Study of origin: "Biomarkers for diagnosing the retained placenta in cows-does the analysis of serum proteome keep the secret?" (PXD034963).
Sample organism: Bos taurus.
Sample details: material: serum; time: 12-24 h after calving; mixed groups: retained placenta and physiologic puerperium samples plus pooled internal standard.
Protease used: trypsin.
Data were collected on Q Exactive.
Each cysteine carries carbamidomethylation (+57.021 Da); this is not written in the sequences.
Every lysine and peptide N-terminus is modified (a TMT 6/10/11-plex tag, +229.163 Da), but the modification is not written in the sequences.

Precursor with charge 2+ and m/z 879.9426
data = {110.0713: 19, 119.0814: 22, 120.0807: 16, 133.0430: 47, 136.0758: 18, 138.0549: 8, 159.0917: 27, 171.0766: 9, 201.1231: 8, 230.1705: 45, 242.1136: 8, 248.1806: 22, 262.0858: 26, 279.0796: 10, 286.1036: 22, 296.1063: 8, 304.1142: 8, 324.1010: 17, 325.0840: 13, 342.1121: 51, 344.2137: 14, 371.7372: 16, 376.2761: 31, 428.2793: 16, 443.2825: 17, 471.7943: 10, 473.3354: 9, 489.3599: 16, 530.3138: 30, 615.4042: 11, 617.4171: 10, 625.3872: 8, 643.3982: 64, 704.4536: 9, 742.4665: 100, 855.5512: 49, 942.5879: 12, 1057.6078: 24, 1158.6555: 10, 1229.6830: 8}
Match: NVSLVLSDTASTCY (confidence 99%)
Elemental formula: C72[13C]4H124N17[15N]O27S; Precursor error: -0.1 ppm; Bond coverage: 10 of 13; Peptide ends: one end was not made by the enzyme; Order not shown by the fragments: A10-T12, C13-Y14
Annotated peaks:
m/z 342.1121: y2
m/z 344.2137: b1
m/z 443.2825: b2
m/z 530.3138: b3
m/z 643.3982: b4
m/z 742.4665: b5
m/z 855.5512: b6
m/z 942.5879: b7
m/z 1057.6078: b8
m/z 1158.6555: b9
m/z 324.1010: y2-H2O
m/z 625.3872: b4-H2O
m/z 615.4042: a4
m/z 201.1231: SL internal
m/z 262.0858: TC internal
m/z 286.1036: SDT-H2O internal
m/z 304.1142: SDT internal
m/z 133.0430: Imm-C(cam)
m/z 136.0758: Imm-Y
m/z 230.1705: intact tag